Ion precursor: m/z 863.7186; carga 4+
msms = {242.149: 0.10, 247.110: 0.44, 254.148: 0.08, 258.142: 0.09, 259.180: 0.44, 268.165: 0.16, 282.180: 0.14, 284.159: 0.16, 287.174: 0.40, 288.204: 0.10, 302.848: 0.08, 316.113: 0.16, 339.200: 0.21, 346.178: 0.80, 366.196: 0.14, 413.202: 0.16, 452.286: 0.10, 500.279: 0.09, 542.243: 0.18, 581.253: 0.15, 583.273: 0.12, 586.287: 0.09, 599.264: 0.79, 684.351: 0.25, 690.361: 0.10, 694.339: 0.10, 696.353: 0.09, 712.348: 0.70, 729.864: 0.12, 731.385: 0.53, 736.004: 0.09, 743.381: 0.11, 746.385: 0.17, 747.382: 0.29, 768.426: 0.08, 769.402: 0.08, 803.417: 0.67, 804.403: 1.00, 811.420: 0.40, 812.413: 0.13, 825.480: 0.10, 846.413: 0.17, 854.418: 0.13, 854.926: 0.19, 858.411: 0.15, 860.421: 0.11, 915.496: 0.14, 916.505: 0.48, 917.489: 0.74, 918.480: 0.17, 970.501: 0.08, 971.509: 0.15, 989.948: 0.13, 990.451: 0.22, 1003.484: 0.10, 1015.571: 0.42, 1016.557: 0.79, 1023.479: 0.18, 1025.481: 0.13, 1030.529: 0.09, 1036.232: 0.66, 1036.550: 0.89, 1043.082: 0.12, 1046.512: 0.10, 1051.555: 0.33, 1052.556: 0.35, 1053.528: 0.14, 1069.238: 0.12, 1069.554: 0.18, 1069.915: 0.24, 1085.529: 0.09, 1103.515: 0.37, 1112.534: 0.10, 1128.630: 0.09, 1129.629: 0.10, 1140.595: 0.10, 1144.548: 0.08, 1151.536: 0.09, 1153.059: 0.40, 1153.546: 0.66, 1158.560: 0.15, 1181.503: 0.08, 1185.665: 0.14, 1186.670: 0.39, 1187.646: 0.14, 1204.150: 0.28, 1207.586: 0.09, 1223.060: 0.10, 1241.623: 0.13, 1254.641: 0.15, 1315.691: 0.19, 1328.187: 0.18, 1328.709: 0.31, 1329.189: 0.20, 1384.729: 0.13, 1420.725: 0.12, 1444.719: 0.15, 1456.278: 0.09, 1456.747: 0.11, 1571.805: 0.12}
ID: M(ox)VVPVAALFTPLKERPDLPPIQYEPVLC(cam)SR [fairly confident, 90%]
PTMs: oxidation on M1 and carbamidomethylation on C28; Matched intensity: 19%; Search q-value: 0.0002; Protein's organism: Mus musculus
Annotated peaks: b2+ = 247.110 | b3-CH4SO+ = 282.180 | b3+ = 346.178 | y6++ = 366.196 | y17+++ = 690.361 | y12++ = 729.864 | y6+ = 731.385 | y7+ = 860.421 | y16++ = 970.501 | y8+ = 1023.479 | y27+++ = 1036.232 | y28+++ = 1069.238 | y9+ = 1151.536 | y20++ = 1204.150 | y21++ = 1254.641 | y22++ = 1328.187 | y23++ = 1384.729 | y13+ = 1571.805

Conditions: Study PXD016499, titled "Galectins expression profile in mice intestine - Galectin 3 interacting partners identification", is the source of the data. Origin (species): Mus musculus. Experimental condition: strain: C57BL/6; material: jejunum enterocytes. The protein sample was treated with trypsin for digestion. Which fragmentation method? HCD.